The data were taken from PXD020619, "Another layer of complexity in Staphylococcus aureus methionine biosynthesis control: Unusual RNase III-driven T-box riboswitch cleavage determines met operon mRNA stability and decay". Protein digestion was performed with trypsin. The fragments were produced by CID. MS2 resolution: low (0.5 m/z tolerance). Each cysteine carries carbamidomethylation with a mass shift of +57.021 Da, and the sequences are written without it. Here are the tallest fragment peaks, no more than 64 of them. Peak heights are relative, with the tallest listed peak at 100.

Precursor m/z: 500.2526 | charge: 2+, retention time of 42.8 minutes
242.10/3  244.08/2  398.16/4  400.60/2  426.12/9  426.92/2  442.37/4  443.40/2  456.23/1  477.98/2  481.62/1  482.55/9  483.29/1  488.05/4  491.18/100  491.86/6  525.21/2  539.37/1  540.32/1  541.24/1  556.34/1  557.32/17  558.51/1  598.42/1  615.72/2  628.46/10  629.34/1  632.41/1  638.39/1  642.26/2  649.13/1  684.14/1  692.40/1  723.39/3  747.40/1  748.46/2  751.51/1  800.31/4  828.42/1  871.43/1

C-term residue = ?
Lysine, symbol K.

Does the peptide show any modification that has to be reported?
Yes, the following: a heavy SILAC label on K9.

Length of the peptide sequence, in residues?
Residue count: 9.

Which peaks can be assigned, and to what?
242.10 y2
400.60 y7^2+
426.12 b4-17
442.37 y4
491.18 precursor-18^2+
557.32 y5
558.51 y5 M+1
800.31 y7

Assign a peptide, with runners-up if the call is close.
- QAGWDTVSK(+8) | very strong

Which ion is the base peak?
Assignment for m/z 491.18: precursor-18^2+, i.e. the whole peptide after loss of water.

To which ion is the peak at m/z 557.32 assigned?
The signal at m/z 557.32 corresponds to y5, namely the last 5 residues (DTVSK), charge 1+.